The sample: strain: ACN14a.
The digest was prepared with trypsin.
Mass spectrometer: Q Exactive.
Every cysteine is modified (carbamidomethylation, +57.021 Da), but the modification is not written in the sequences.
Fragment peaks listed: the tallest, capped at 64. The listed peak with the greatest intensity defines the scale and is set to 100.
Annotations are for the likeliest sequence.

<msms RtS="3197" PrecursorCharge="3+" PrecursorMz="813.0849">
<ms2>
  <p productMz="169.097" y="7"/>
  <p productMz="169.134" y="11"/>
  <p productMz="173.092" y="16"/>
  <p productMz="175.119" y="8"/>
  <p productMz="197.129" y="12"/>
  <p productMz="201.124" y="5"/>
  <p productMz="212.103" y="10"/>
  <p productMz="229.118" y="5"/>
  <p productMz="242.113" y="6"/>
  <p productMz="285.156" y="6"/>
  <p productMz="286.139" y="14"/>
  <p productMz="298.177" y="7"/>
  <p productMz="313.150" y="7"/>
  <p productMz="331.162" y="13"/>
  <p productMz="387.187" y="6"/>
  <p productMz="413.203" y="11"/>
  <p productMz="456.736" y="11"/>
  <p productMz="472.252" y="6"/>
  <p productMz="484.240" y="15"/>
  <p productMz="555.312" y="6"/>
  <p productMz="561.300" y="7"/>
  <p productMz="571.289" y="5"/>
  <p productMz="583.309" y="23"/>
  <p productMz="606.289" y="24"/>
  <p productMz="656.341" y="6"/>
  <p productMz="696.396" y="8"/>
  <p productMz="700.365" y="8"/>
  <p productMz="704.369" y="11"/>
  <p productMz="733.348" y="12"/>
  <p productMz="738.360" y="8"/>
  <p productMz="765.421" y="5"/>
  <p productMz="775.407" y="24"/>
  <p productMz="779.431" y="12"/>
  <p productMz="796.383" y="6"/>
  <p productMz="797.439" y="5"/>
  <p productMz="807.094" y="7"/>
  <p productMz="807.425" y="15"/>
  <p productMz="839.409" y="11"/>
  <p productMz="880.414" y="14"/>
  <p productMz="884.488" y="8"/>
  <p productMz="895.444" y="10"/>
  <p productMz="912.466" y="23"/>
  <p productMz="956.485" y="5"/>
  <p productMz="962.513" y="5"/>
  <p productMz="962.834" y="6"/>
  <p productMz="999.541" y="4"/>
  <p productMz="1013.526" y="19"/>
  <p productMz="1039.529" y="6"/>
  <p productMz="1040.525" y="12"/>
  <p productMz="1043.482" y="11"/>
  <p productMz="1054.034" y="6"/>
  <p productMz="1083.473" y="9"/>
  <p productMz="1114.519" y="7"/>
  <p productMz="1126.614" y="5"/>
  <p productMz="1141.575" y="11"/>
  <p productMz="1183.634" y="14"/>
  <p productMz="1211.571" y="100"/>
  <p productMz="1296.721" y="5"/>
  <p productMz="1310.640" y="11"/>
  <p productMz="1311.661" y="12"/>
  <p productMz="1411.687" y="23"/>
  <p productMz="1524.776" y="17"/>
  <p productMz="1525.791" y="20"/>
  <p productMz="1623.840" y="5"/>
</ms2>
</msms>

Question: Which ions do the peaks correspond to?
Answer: 561.300: y4 | 733.348: y6 | 880.414: y7 | 1043.482: y8 | 1114.519: y9 | 1211.571: y10 | 606.289: y10^2 | 1310.640: y11 | 1411.687: y12 | 1524.776: y13 | 1623.840: y14 | 1054.034: y19^2 | 173.092: b2 | 331.162: b4 | 212.103: b3-H2O | 313.150: b4-H2O | 796.383: b9-H2O | 169.097: int. PA | 169.134: int. PV-CO | 197.129: int. PV | 201.124: int. VT | 286.139: int. DAV | 298.177: int. TPV | 387.187: int. VTDA | 413.203: int. PVTD | 484.240: int. PVTDA | 583.309: int. PVTDAV | 1525.791: y13 iso1

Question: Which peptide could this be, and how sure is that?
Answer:
1) ATGTPVTDAVITVPAYFGDEERK (confidence 90%)

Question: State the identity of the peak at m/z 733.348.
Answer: m/z 733.348, ion y6, the last 6 residues (GDEERK), charge 1+.

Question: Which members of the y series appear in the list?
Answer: y4, y6, y7, y8, y9, y10, y11, y12, y13, y14 and y19.

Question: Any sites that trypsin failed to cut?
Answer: Missed sites: 1, after R22.